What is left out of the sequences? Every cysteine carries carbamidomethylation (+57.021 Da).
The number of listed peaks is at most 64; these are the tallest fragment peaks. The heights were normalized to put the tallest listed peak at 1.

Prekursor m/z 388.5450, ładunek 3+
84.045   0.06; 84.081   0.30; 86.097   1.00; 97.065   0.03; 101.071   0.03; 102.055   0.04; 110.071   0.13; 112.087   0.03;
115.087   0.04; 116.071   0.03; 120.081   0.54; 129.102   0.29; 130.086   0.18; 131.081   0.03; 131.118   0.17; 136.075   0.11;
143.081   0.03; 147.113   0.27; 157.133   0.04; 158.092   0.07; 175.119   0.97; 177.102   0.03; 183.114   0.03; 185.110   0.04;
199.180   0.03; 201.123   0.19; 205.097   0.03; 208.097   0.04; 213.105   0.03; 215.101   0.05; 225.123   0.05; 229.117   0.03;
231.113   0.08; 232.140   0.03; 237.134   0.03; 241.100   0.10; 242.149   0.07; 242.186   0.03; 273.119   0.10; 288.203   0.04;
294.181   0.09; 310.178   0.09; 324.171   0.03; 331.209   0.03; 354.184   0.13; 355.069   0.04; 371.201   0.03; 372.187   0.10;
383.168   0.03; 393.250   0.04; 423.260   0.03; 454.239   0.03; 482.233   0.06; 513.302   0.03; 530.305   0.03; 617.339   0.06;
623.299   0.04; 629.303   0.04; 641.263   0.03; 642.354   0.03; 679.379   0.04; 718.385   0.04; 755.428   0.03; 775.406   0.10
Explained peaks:
147.11: y(1) +K
294.18: y(2) +F
393.25: y(3) +V
530.31: y(4) +H
617.34: y(5) +S
718.39: y(6) +T
775.41: y(7) +G
242.15: b(2) +LQ
129.10: y(1)-H2O
130.09: y(1)-NH3
225.12: b(2)-NH3
372.19: b(3)-NH3
177.10: internal FG-CO
205.10: internal FG
237.13: internal HV
383.17: internal GTSH
84.05: immonium Q-NH3
84.08: immonium K-NH3
86.10: immonium L/I
101.07: immonium Q
110.07: immonium H
120.08: immonium F
Assignment: LQFGTSHVFK
Confidence in the match: 99%
Monoisotopic mass: 1162.6135 Da | Share of listed intensity explained: 53% | Cleavages seen: 8 of 9 | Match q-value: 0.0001 | Species: Mus musculus | Observed mass: 1162.613 Da

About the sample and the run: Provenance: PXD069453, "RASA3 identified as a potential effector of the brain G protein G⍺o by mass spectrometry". Sample organism: Mus musculus. Sample conditions: material: whole brain lysate immunoprecipitate; treatment: control IgG IP; extract: gel plug in-gel tryptic digest. Enzyme used for proteolysis: trypsin. Measured on Q Exactive Plus.